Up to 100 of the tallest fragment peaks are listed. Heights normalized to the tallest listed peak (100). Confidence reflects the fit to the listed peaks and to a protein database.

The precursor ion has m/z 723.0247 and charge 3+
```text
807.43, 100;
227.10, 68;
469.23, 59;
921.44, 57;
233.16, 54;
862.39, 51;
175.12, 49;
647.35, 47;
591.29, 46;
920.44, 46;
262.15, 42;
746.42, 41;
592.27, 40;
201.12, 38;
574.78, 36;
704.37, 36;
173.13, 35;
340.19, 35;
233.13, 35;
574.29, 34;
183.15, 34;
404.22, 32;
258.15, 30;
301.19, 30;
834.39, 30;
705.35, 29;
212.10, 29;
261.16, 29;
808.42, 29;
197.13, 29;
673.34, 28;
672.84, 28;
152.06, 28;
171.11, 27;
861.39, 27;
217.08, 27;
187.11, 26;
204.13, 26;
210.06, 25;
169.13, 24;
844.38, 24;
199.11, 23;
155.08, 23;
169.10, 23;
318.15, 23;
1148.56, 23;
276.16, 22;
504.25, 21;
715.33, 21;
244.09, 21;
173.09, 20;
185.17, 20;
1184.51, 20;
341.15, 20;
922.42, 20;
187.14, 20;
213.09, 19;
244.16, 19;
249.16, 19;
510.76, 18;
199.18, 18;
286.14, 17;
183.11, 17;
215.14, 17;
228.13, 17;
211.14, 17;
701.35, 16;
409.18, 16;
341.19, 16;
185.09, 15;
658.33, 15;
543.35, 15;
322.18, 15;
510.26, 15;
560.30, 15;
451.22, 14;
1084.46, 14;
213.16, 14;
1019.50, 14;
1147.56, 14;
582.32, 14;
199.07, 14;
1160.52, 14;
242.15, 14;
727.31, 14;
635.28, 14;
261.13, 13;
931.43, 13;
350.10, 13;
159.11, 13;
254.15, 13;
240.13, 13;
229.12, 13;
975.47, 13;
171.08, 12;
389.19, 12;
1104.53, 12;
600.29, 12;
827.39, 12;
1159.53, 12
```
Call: HRVWLDPNEVSEISGAN[+0.9840]SR [low, 45%]; or HRVWLDPNEVSEISGANSR selected as M+1 [very low, 10%]
Assignments for the leading candidate: 175.12 y1, 262.15 y2, 276.16 b2-H2O, 404.22 b6++, 510.76 y10++, 574.29 b9++, 592.27 y6, 658.33 b11-H2O++, 705.35 y7, 807.43 b6, 834.39 y8, 921.44 y9, 1147.56 b9

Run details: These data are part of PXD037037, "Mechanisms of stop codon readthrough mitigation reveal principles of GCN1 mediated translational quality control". The study's record names Caenorhabditis elegans and Homo sapiens. Digested with trypsin. Fragmentation by HCD; spectra measured on Q Exactive HF.